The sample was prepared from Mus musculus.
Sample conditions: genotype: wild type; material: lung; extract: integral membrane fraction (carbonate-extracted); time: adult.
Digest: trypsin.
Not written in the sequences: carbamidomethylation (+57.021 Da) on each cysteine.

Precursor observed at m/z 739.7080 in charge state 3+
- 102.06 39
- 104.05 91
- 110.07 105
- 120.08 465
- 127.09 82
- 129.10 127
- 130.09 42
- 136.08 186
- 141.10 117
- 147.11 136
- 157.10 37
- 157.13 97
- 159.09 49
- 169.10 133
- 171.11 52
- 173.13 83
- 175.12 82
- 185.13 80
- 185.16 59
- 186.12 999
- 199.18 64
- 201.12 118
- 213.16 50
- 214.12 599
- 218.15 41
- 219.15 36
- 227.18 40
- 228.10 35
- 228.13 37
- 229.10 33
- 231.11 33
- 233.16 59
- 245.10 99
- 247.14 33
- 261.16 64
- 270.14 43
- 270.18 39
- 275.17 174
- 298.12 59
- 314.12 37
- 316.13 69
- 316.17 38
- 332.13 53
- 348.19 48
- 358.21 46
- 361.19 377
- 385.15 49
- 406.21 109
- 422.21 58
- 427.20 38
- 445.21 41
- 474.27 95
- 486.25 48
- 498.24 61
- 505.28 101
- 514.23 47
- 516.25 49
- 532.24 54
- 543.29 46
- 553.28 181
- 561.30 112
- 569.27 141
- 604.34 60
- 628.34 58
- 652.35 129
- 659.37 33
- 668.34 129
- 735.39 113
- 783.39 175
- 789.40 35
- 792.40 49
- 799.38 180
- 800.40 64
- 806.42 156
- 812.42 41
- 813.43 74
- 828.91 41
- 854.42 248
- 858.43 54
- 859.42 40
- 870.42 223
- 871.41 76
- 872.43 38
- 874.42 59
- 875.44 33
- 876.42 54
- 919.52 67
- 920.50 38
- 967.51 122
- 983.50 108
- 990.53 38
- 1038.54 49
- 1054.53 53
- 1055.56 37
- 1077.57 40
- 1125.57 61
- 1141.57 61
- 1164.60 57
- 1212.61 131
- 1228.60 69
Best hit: NVFLSPMSISSALAM(+15.99)VFMGAK - 50%; else NVFLSPM(+15.99)SISSALAMVFMGAK - 25%; else NVFLSPMSISSALAMVFM(+15.99)GAK - 20%
Localization is not certain.
Observed mass: 2216.102 Da
Fragment assignments for the first candidate:
186.12  a2
214.12  b2
120.08  immonium F
361.19  b3
870.42  y8
553.28  y5
799.38  y7
275.17  y3
806.42  y8-CH4SO
147.11  y1
652.35  y6
129.10  y1-H2O
201.12  y2-NH3
735.39  y7-CH4SO
561.30  b5
406.21  y4
983.50  y9
157.13  internal AL-CO
474.27  b4
104.05  immonium M
185.13  internal AL
316.13  internal SPM
1228.60  y12
261.16  internal FL
1141.57  y11
298.12  internal SPM-H2O
233.16  internal FL-CO
1164.60  y12-CH4SO
876.42  b8
516.25  internal PMSIS
348.19  internal FLS
130.09  y1-NH3
218.15  y2
828.91  y16^2
1077.57  y11-CH4SO
427.20  y8-NH3^2
872.43  y17^2
219.15  internal VF-CO
789.40  b7
247.14  internal VF